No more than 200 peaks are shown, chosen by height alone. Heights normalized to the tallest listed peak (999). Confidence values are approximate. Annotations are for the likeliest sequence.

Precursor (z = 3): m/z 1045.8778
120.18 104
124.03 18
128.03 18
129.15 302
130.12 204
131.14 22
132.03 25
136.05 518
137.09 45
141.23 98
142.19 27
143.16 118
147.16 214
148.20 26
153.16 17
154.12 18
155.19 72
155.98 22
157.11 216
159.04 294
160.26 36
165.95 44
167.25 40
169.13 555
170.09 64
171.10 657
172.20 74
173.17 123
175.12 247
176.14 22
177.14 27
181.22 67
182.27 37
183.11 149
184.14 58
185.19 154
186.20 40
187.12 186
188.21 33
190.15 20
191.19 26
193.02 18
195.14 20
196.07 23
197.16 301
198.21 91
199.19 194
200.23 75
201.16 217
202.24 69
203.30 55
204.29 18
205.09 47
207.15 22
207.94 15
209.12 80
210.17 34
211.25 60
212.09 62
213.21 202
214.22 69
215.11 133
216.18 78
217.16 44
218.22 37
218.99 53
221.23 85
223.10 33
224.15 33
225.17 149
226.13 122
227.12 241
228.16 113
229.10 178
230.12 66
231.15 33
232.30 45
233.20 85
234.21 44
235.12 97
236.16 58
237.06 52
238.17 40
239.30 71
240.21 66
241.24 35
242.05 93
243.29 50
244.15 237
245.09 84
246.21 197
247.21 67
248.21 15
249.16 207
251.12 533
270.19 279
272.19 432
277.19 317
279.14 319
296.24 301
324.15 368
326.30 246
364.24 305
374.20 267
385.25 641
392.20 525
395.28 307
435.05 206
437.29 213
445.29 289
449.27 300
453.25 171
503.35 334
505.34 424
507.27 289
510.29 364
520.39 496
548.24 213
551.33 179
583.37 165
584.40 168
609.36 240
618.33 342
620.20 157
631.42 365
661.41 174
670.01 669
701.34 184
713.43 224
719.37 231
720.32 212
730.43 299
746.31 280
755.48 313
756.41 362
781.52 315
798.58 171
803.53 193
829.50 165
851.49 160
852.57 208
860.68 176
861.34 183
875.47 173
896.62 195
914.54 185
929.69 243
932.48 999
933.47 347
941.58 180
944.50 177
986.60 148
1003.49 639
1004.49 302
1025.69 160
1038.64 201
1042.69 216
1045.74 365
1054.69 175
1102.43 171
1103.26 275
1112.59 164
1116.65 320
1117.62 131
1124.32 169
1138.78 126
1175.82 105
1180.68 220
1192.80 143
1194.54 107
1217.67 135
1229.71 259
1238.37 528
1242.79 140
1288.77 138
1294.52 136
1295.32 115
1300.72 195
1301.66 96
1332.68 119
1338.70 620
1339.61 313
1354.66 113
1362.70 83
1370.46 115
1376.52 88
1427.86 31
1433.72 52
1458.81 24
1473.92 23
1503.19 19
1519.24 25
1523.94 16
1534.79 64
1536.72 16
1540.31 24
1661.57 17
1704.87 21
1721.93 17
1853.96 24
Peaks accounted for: 147.16 y1; 395.28 y3; 510.29 y4; 609.36 y5; 756.41 y6; 1112.59 y9; 1338.70 y11; 670.01 y11++; 719.37 y12++; 1534.79 y13; 929.69 y15++; 1042.69 y17++; 1124.32 y18++; 1180.68 y19++; 1238.37 y20++; 1376.52 y22++; 1433.72 y23++; 171.10 b2; 270.19 b3; 385.25 b4; 548.24 b5; 661.41 b6; 129.15 y1-H2O; 277.19 y2-NH3; 143.16 a2; 120.18 F immonium; 136.05 Y immonium; 159.04 W immonium; 1339.61 y11 isotope
Call: LGVDYLDLYLIHWPVPENNKFVDTFK [0.99]
Molecular formula: C151H219N33O40; Theoretical neutral mass: 3134.6117 Da; Error: -0.0 ppm; Bonds covered: 18 of 25; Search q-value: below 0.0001; Protein's organism: Mycolicibacterium smegmatis; Neutral mass: 3134.612 Da; Order not shown by the fragments: L1-G2, H12-W13, P16-E17, N18-K20, T24-F25

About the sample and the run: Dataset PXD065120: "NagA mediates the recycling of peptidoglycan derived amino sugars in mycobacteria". The material is from Mycolicibacterium smegmatis. Enzyme used for proteolysis: trypsin. Instrument of acquisition: Orbitrap Fusion. Expect fragment mass errors of up to 0.5 m/z.